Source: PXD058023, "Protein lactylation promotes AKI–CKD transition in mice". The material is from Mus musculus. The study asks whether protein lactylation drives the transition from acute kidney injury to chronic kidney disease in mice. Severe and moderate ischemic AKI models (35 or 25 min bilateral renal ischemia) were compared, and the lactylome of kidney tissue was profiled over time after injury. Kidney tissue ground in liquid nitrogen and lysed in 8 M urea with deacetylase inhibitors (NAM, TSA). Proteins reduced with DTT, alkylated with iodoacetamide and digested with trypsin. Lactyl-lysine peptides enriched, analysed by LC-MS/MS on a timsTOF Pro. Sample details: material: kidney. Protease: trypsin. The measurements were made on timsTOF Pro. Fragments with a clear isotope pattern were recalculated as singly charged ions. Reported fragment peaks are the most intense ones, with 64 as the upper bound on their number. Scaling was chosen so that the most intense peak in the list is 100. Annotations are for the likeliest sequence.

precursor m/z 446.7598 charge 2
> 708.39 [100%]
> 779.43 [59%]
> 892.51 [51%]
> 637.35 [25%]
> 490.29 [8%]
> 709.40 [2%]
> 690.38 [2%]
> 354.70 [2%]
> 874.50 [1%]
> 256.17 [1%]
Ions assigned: y(3)+ +K[hydroxyisobutyryl]EK 490.29; y(4)+ +F 637.35; y(5)+ +A 708.39; y(5)++ 354.70; y(6)+ +A 779.43; b(3)+ +LAA 256.17; y(5)-H2O+ 690.38; prec+ 892.51
Ranked matches: {"LAAFK[hydroxyisobutyryl]EK": "75%", "LAAFKEK[hydroxyisobutyryl]": "10%"}
Positional isomers that this scan does not fully resolve.
Protein match: Allograft inflammatory factor 1-like (Aif1l, Q9EQX4); Position in protein: 49-55; Taxon: Mus musculus